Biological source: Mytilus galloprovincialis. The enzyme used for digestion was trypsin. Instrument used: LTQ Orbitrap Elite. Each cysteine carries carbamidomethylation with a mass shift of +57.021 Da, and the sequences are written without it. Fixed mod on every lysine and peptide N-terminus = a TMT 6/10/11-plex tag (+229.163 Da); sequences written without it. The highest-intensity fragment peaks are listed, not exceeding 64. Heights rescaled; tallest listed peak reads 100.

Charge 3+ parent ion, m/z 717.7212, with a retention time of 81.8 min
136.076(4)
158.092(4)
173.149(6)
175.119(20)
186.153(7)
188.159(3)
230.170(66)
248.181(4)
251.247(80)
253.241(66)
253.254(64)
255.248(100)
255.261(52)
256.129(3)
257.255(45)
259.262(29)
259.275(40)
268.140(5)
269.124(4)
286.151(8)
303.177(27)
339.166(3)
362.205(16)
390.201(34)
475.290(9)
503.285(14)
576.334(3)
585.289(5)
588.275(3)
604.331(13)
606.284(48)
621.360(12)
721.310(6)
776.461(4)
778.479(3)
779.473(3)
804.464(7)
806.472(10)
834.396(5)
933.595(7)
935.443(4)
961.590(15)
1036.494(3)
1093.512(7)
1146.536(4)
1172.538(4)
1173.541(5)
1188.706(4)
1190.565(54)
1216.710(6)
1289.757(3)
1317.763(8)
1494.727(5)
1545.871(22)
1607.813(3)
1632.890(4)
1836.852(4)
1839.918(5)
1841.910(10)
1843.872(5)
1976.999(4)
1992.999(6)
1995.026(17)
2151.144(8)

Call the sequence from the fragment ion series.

The precursor ion (m/z 717.7212, charge 3+) has a neutral mass of 2150.142 Da.

Beginning at water plus a proton (19.018), read the y ions from the C-terminus:
y1 175.119: +156.101 = R
y2 303.177: +128.058 = Q
y? 606.284: +303.107 = a gap of unknown composition
y? 721.310: +115.026 = D
y? 834.396: +113.086 = L/I
y? 935.443: +101.047 = T
y? 1036.494: +101.051 = T
y? 1093.512: +57.018 = G
y? 1190.565: +97.053 = P
Interval from the last y ion to the full peptide (MH+): 960.58 = a gap of unknown composition

For the b series, read from the N-terminus and start from a proton (1.007):
b1 390.201: +389.194 = C(+57.02) with the terminal +229.16
b2 503.285: +113.084 = L/I
b3 604.331: +101.046 = T
b4 961.590: +357.259 = K(+229.16)
b? 1216.710: +255.120 = a gap of unknown composition
b? 1317.763: +101.053 = T
b? 1545.871: +228.108 = maybe D + L/I, or E + V, or M + P; order not shown
b? 1632.890: +87.019 = S

b 1632.890 plus y 303.177 differs from the neutral mass plus two protons by 216.09 = maybe D + T, or E + S; order not shown

Combined: CLTKPGTTLDS[216.09]QR. These steps give only the mass of each gap. L = Leu or Ile.

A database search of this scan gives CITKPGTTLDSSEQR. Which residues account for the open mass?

The gap of 216.09 is SE, calculated 216.075.
Its calculated mass is 2150.141 Da, and the precursor gives 2150.142.

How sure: 99%
Fragment assignments: 175.119 -> y1, 303.177 -> y2, 606.284 -> y5, 721.310 -> y6, 834.396 -> y7, 935.443 -> y8, 1036.494 -> y9, 1093.512 -> y10, 1190.565 -> y11, 390.201 -> b1, 503.285 -> b2, 604.331 -> b3, 961.590 -> b4, 1216.710 -> b7, 1317.763 -> b8, 1545.871 -> b10, 1632.890 -> b11, 158.092 -> y1-NH3, 286.151 -> y2-NH3, 588.275 -> y5-H2O, 1173.541 -> y11-NH3, 362.205 -> a1, 475.290 -> a2, 576.334 -> a3, 933.595 -> a4, 1289.757 -> a8, 2151.144 -> prec, 256.129 -> PGT internal, 585.289 -> PGTTLD internal, 230.170 -> cleaved tag